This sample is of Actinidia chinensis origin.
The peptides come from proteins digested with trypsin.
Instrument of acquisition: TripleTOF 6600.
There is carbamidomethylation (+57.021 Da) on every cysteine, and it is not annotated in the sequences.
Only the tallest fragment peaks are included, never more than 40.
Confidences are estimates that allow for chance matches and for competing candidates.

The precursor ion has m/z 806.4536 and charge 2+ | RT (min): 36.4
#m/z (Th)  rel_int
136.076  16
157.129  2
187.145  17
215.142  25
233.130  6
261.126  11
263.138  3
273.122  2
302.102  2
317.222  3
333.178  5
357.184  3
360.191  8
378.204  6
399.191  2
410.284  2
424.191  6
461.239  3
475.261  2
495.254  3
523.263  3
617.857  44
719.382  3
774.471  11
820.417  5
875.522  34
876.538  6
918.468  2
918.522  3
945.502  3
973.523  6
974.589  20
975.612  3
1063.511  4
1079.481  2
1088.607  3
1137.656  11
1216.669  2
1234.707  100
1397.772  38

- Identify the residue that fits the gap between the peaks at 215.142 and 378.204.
  Gap of 163.062 observed, consistent with residue mass 163.063 for tyrosine (Y).

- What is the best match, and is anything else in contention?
  TLYPYVTGTSVIGIK, 0.99

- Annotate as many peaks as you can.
  1234.707 → y12
617.857 → y12++
1397.772 → y13
875.522 → y9
215.142 → b2
974.589 → y10
187.145 → a2
136.076 → immonium Y
1137.656 → y11
261.126 → internal YP
774.471 → y8
360.191 → b3-H2O
378.204 → b3
233.130 → internal YP-CO
424.191 → internal YPY
820.417 → b7-H2O
719.382 → b6-H2O
461.239 → internal PYVT
263.138 → internal YV
317.222 → y3
475.261 → b4

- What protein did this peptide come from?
  Proteasome subunit beta type-4 like (CEY00_Acc30184, A0A2R6PF16), residues 21 to 35; the same sequence is also encoded elsewhere (other genes: 2).